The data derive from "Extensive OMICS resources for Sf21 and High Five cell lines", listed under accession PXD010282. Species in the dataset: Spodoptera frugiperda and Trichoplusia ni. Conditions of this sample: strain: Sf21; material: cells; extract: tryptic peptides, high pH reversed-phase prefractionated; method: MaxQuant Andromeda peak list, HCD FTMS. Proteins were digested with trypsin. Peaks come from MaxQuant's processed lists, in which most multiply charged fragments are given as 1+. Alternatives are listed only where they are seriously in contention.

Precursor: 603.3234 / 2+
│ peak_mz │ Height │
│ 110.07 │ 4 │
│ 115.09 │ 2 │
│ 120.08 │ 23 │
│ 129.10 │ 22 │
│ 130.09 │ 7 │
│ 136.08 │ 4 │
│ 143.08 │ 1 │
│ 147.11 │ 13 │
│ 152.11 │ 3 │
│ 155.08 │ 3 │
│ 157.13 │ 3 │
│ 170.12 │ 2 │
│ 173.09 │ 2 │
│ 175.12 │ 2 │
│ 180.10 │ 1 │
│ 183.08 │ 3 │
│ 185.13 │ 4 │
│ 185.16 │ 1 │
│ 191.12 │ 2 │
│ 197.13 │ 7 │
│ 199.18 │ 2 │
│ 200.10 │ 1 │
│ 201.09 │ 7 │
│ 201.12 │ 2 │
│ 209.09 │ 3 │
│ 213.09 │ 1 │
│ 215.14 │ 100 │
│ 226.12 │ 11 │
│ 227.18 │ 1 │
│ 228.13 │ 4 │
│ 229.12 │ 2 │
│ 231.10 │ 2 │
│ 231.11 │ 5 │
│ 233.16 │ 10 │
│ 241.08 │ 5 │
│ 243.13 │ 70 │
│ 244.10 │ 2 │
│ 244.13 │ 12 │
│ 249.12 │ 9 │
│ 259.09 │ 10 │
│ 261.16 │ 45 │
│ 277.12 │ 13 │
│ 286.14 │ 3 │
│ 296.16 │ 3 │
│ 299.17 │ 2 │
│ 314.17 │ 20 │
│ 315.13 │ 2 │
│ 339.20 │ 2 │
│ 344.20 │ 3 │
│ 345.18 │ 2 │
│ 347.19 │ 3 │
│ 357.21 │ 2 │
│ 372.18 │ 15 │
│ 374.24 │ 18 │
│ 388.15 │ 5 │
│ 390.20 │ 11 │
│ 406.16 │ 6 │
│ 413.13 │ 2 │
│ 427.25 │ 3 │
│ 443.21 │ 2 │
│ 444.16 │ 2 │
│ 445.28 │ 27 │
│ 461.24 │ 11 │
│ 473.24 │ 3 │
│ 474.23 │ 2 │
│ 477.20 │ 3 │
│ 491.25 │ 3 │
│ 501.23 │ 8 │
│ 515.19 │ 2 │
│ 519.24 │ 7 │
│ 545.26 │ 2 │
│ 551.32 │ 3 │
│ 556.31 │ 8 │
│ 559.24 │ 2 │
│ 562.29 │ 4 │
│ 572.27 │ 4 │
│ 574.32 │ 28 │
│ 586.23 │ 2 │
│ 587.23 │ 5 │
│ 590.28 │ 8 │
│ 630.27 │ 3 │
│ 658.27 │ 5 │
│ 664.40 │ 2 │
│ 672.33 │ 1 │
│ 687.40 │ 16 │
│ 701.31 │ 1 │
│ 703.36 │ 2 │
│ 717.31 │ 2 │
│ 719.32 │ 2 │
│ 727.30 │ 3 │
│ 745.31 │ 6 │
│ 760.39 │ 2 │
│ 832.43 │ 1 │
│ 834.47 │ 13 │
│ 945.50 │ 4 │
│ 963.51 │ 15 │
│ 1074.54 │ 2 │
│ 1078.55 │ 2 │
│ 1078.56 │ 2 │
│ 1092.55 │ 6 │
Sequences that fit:
* LEEFIEALNK (0.99)
Formula: C55H88N12O18; Error: -1.4 ppm; Share of listed intensity explained: 78%; Bonds covered: 9 of 9; Precursor neutral mass: 1204.632 Da
Peak identities: 147.11 [y1 +K]; 261.16 [y2 +N]; 374.24 [y3 +L]; 445.28 [y4 +A]; 574.32 [y5 +E]; 687.40 [y6 +I]; 834.47 [y7 +F]; 963.51 [y8 +E]; 1092.55 [y9 +E]; 243.13 [b2 +LE]; 372.18 [b3 +E]; 519.24 [b4 +F]; 945.50 [b8]; 129.10 [y1-H2O]; 130.09 [y1-NH3]; 244.13 [y2-NH3]; 357.21 [y3-NH3]; 556.31 [y5-H2O]; 1074.54 [y9-H2O]; 501.23 [b4-H2O]; 215.14 [a2]; 491.25 [a4]; 157.13 [int(AL-CO)]; 173.09 [int(EA-CO)]; 183.08 [int(EA-H2O)]; 185.13 [int(AL)]; 201.09 [int(EA)]; 228.13 [int(LN)]; 231.10 [int(EE-CO)]; 241.08 [int(EE-H2O)]; 249.12 [int(EF-CO)]; 259.09 [int(EE)]; 277.12 [int(EF)]; 296.16 [int(IEA-H2O)]; 299.17 [int(ALN)]; 314.17 [int(IEA)]; 388.15 [int(EEF-H2O)]; 390.20 [int(EFI)]; 406.16 [int(EEF)]; 427.25 [int(IEAL)]; 461.24 [int(FIEA)]; 120.08 [Imm-F]